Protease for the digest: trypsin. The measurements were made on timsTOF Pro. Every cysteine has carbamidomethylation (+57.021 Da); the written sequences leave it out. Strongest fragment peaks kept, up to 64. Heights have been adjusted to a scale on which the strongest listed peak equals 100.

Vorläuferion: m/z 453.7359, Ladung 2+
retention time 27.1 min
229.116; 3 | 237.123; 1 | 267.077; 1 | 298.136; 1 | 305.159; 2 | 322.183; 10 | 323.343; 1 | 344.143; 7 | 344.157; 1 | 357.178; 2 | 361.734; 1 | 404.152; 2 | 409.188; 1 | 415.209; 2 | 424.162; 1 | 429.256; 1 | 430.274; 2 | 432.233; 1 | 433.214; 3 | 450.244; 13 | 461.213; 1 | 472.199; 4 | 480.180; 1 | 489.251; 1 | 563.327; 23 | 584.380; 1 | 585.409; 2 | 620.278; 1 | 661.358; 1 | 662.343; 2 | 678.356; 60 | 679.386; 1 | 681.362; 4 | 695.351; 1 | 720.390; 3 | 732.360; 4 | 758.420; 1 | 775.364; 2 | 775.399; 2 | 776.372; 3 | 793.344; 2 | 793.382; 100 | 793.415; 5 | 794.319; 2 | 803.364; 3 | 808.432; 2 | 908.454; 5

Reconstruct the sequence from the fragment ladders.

The precursor ion at m/z 453.7359 carries charge 2+, so its neutral mass is 905.457 Da.

Series: y; read from: C-terminus; start: water plus a proton (19.018):
y2 322.183: +303.165 = a gap consistent with F + R
y3 450.244: +128.061 = Q
y4 563.327: +113.083 = L/I
y5 678.356: +115.029 = D
y6 793.382: +115.026 = D
Spacing between the final y ion and MH+: 113.08 = L/I

For the b series, read from the N-terminus and start from a proton (1.007):
b2 229.116: +228.109 = a gap consistent with D + L/I, or E + V, or M + P
b3 344.143: +115.027 = D
b ion 732.360: +388.217 = a gap of unknown composition
The whole peptide (MH+ - H2O) lies 156.09 above the last b ion, matching R

Between the cleavages of b 732.360 and y 322.183, by the precursor mass: 147.07 = F

Sequence matched: IDDLQFR (theoretical mass 905.461 Da). The mass differences alone cannot distinguish L from I.

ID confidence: secure, 99%
Marked peaks:
- 229.116: b2
- 305.159: y2-NH3
- 322.183: y2
- 344.143: b3
- 357.178: int DLQ
- 432.233: y3-H2O
- 433.214: y3-NH3
- 450.244: y3
- 472.199: int DDLQ
- 563.327: y4
- 678.356: y5
- 732.360: b6
- 775.364: y6-H2O
- 793.382: y6